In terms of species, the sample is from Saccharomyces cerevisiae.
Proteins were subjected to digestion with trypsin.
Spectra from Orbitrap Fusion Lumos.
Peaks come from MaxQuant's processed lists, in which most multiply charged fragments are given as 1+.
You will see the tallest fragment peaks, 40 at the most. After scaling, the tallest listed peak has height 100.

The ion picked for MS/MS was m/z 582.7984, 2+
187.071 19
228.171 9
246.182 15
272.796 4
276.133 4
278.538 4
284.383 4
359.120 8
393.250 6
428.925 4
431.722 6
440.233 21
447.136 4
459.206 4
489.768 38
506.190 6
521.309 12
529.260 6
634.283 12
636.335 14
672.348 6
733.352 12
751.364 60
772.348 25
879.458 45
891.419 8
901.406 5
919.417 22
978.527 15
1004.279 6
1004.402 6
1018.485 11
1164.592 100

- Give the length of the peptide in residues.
  11 residues in total.

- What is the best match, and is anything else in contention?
  GEVKDDGAFVK (almost certain, 99%)

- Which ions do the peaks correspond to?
  y2 (246.182), y3 (393.250), y5 (521.309), y6 (636.335), y7 (751.364), y8 (879.458), y8^2 (440.233), y9 (978.527), y9^2 (489.768), b2 (187.071), b5 (529.260), b8 (772.348), b9 (919.417), b10 (1018.485), y2-H2O (228.171), y7-H2O (733.352), y8-NH3^2 (431.722), b9-H2O (901.406), a9 (891.419), prec (1164.592), int(GAF) (276.133), int(DDGA) (359.120)

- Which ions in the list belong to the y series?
  y2, y3, y5, y6, y7, y8 and y9.

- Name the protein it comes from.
  Large ribosomal subunit protein uL16 (RPL10, P41805), residues 188 to 198.

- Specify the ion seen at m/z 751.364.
  Identity of m/z 751.364: y7 - the last 7 residues (DDGAFVK), charge 1+.

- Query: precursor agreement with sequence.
  The m/z calculates to 582.7984, so the error is 0.0 ppm.